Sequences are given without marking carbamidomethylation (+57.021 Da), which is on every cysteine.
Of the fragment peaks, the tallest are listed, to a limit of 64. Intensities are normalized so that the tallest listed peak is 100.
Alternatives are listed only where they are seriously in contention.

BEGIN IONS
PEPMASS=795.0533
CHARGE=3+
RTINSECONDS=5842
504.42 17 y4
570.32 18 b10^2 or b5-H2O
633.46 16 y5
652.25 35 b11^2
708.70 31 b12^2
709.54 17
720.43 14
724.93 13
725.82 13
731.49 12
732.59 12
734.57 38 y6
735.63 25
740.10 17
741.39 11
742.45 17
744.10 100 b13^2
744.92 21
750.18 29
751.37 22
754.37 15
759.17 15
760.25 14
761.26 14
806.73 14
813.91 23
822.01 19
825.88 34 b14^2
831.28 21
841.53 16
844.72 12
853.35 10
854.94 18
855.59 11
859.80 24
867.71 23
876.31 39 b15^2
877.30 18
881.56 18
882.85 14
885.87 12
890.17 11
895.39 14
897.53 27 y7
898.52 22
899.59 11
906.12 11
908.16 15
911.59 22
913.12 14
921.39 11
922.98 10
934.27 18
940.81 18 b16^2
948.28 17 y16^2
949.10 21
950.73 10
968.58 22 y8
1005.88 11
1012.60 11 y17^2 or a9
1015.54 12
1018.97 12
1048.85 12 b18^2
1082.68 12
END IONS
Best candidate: DPFEVDLSHVYLAYTEESLR
Conf.: firm, 99%
Formula: C108H159N25O36; Calculated monoisotopic mass: 2382.1380 Da; Error: +0.0 ppm; Backbone bonds with an ion: 8 of 19; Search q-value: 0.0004; Organism: Homo sapiens; Measured neutral mass: 2382.138 Da

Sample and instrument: Material from Homo sapiens was analysed. Sample details: strain: 38HK (HPV38 E6/E7-transformed keratinocytes); material: nuclear protein extract; extract: tandem affinity purification (IgG then calmodulin). The proteins had been digested by trypsin. The instrument was LTQ Orbitrap Elite, and the fragmentation method was CID. Low-resolution MS/MS; allow 0.5 m/z on fragment masses.